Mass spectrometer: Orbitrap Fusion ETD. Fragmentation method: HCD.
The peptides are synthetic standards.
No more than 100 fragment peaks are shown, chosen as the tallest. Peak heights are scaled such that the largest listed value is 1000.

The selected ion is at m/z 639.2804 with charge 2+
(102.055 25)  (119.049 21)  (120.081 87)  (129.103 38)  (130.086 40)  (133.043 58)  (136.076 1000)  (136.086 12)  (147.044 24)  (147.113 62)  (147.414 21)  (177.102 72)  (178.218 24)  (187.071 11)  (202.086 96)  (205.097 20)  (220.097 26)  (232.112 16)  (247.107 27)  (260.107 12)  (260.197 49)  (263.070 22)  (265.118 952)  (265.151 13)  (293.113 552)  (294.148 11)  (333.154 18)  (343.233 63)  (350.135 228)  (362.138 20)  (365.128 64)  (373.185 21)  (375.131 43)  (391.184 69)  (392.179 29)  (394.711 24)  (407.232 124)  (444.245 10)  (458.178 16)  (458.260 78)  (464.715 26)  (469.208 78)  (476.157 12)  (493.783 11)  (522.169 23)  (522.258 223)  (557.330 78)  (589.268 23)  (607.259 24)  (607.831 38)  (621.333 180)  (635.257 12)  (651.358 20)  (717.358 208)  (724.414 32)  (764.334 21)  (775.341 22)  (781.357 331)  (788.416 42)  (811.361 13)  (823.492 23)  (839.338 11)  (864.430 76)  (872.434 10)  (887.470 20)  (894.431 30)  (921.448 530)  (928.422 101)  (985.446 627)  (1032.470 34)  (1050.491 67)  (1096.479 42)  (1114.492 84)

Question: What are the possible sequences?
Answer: YEGFC(cam)VDM(ox)LK (prob. 0.99)

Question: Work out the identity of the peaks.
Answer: E immonium 102.055, F immonium 120.081, y1-H2O+ 129.103, y1-NH3+ 130.086, C(cam) immonium 133.043, Y immonium 136.076, y1+ 147.113, internal GF-CO 177.102, internal EG 187.071, internal GF 205.097, internal C(cam)V-CO 232.112, internal C(cam)V 260.107, y2+ 260.197, internal DM(ox) 263.070, a2+ 265.118, b2+ 293.113, y3-CH4SO+ 343.233, b3+ 350.135, internal VDM(ox) 362.138, internal GFC(cam) 365.128, internal C(cam)VD 375.131, y6++ 391.184, y3+ 407.232, y4-CH4SO+ 458.260, y7++ 464.715, internal C(cam)VDM(ox) 522.169, y4+ 522.258, y5-CH4SO+ 557.330, y5+ 621.333, y6-CH4SO+ 717.358, y6-NH3+ 764.334, y6+ 781.357, y7-CH4SO+ 864.430, y8-CH4SO+ 921.448, y7+ 928.422, y8+ 985.446, y9-CH4SO+ 1050.491, y9-H2O+ 1096.479, y9+ 1114.492
Probable second peptide in the scan: YEVVHMLLM(ox)K (2+, m/z 639.83): y2+ 294.148, b3+ 392.179, y5+ 651.358, y6+ 788.416, b7+ 872.434